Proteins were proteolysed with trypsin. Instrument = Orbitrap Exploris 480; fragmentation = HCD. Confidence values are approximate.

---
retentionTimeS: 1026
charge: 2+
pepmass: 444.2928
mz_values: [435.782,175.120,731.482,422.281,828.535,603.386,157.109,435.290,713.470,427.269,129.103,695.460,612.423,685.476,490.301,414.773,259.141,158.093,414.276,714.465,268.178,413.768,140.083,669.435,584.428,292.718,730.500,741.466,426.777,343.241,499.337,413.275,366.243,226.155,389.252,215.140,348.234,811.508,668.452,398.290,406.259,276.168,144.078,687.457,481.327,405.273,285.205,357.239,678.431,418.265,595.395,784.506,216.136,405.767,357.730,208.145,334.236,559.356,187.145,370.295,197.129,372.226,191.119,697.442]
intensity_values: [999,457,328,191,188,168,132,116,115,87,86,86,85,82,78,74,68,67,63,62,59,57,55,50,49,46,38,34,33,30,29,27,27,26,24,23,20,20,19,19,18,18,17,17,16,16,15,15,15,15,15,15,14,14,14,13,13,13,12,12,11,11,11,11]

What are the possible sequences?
{"RKLTLTR": "very strong"}

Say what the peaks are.
mz,ion
157.109,y1-H2O
158.093,y1-NH3
175.120,y1
187.145,LT-CO internal
197.129,LT-H2O internal
215.140,LT internal
259.141,y2-NH3
268.178,b2-NH3
276.168,y2
285.205,b2
348.234,b6-H2O^2+
357.239,b6^2+
357.730,y6-NH3^2+
366.243,y6^2+
370.295,a3
372.226,y3-NH3
389.252,y3
398.290,b3
435.290,prec-H2O^2+
435.782,prec-NH3^2+
481.327,b4-H2O
490.301,y4
499.337,b4
584.428,a5
595.395,b5-NH3
603.386,y5
612.423,b5
685.476,a6
695.460,b6-H2O
713.470,b6
731.482,y6